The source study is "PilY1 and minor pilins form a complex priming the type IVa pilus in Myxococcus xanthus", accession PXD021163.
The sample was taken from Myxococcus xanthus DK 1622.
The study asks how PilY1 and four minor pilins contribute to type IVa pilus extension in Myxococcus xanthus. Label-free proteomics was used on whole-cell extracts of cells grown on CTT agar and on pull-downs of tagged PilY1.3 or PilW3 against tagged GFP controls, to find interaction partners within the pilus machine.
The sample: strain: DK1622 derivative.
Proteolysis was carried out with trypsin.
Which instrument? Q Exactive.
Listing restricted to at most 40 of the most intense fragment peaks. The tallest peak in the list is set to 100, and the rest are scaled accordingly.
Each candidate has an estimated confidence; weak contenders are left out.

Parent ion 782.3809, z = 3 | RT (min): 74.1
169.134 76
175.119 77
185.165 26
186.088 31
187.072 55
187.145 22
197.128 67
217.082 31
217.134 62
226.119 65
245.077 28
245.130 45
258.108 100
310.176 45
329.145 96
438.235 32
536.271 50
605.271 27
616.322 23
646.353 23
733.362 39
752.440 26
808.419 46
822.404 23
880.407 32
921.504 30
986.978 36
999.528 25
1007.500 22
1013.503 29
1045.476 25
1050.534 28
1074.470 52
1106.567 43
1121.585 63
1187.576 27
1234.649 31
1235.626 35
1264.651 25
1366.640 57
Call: FPQTDIDEVILGHTNEPEYK
Confidence in the match: 90%
PTMs: none | Molecular formula: C105H157N25O36 | Calculated monoisotopic mass: 2344.1223 Da | Share of listed intensity explained: 26% | Protein match: PrkA protein (prkA, Q1D060) | Taxon: Myxococcus xanthus | Order not shown by the fragments: F1-P2, T4-I6, D7-V9, G12-H13, T14-E16, P17-E18, Y19-K20
Peak identities:
169.134 76 none
175.119 77 none
185.165 26 none
186.088 31 none
187.072 55 none
187.145 22 none
197.128 67 none
217.082 31 none
217.134 62 a2+
226.119 65 none
245.077 28 none
245.130 45 b2+
258.108 100 none
310.176 45 y2+
329.145 96 none
438.235 32 none
536.271 50 y4+
605.271 27 none
616.322 23 none
646.353 23 none
733.362 39 b13++
752.440 26 none
808.419 46 none
822.404 23 y14++
880.407 32 y7+
921.504 30 none
986.978 36 y17++
999.528 25 none
1007.500 22 none
1013.503 29 none
1045.476 25 b9+
1050.534 28 none
1074.470 52 y9+
1106.567 43 none
1121.585 63 none
1187.576 27 y10+
1234.649 31 none
1235.626 35 none
1264.651 25 none
1366.640 57 none